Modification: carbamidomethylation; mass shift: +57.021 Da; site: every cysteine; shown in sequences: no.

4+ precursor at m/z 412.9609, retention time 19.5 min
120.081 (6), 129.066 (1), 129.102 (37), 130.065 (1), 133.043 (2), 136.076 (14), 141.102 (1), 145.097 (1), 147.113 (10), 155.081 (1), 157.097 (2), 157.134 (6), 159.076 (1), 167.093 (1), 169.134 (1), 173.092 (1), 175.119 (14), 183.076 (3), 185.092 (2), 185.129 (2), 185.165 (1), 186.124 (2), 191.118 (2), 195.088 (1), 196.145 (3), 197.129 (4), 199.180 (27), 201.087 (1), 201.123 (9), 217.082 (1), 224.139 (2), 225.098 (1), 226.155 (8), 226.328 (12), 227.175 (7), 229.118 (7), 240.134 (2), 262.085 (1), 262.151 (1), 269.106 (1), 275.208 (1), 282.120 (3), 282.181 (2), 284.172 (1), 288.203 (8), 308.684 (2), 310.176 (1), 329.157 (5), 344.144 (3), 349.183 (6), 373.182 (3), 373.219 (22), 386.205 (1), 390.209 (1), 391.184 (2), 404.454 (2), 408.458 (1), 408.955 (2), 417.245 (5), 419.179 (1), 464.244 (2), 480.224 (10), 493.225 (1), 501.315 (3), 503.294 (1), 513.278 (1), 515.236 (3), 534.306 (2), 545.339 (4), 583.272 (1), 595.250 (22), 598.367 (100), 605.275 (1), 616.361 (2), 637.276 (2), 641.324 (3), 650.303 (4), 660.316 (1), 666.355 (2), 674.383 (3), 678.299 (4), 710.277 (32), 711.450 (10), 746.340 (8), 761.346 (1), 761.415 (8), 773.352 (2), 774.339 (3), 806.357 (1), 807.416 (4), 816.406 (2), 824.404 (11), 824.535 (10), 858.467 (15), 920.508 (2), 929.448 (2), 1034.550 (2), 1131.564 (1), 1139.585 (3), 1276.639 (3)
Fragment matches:
| m/z | ion |
|---|---|
| 175.119 | y1 |
| 288.203 | y2 |
| 417.245 | y3 |
| 545.339 | y4 |
| 674.383 | y5 |
| 761.415 | y6 |
| 858.467 | y7 |
| 1139.585 | y10 |
| 1276.639 | y11 |
| 224.139 | b2-H2O |
| 493.225 | b4-NH3 |
| 637.276 | b6-NH3 |
| 773.352 | b7-H2O |
| 774.339 | b7-NH3 |
| 408.458 | parent-H2O^4 |
Putative IDs:
1. QLMHSGHPSEKEIR: highly likely
Mods: none | Matched intensity: 13% | Observed mass: 1647.814 Da | Order taken from the database: Q1-M3, S5-H7
Likely also present: IDDMSSR/2 at m/z 412.18, with b2 229.118, y2 262.151, b3 344.144, y3 349.183, y4 480.224, y5 595.250, y6 710.277

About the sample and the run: The material is from Rattus norvegicus. Sample conditions: strain: Brown Norway; material: visual cortex. Proteins were digested with trypsin. Acquired on Orbitrap Exploris 480.